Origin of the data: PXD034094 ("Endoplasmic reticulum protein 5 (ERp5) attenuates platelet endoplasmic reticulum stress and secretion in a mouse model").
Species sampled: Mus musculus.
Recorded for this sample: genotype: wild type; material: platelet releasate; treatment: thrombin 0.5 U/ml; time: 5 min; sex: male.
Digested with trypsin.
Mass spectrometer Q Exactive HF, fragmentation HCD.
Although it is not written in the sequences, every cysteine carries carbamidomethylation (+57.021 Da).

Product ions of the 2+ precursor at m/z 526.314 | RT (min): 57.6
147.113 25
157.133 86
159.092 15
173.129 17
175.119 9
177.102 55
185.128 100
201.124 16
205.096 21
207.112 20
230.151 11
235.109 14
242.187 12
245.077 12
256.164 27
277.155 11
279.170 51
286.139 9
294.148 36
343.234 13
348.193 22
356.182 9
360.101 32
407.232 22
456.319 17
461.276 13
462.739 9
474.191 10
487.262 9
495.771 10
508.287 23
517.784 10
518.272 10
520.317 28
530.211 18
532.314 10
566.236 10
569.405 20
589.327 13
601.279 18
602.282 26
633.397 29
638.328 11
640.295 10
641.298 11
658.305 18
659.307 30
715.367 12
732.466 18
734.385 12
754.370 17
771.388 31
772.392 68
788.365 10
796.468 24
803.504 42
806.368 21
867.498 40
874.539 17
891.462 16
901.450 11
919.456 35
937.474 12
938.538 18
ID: LAAYLLLM(+15.99)K (very high, 99%)
Mods: oxidation on M8 | Molecular formula: C50H86N10O12S | Intensity explained: 44% | Cleavages seen: 8 of 8 | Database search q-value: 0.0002 | Protein match: Apolipoprotein B-100 (Apob, E9Q414) | Protein positions: 559-567
Peak annotations:
147.113 25 y1+
157.133 86 a2+
159.092 15 ?
173.129 17 ?
175.119 9 ?
177.102 55 ?
185.128 100 b2+
201.124 16 ?
205.096 21 ?
207.112 20 ?
230.151 11 y2-CH4SO+
235.109 14 ?
242.187 12 ?
245.077 12 ?
256.164 27 b3+
277.155 11 ?
279.170 51 ?
286.139 9 ?
294.148 36 y2+
343.234 13 y3-CH4SO+
348.193 22 int AYL
356.182 9 ?
360.101 32 ?
407.232 22 y3+
456.319 17 y4-CH4SO+
461.276 13 int AYLL
462.739 9 ?
474.191 10 ?
487.262 9 ?
495.771 10 ?
508.287 23 ?
517.784 10 ?
518.272 10 ?
520.317 28 y4+
530.211 18 ?
532.314 10 b5+
566.236 10 ?
569.405 20 y5-CH4SO+
589.327 13 ?
601.279 18 ?
602.282 26 ?
633.397 29 y5+
638.328 11 ?
640.295 10 ?
641.298 11 ?
658.305 18 ?
659.307 30 ?
715.367 12 ?
732.466 18 y6-CH4SO+
734.385 12 ?
754.370 17 ?
771.388 31 ?
772.392 68 ?
788.365 10 ?
796.468 24 y6+
803.504 42 y7-CH4SO+
806.368 21 ?
867.498 40 y7+
874.539 17 y8-CH4SO+
891.462 16 ?
901.450 11 ?
919.456 35 ?
937.474 12 ?
938.538 18 y8+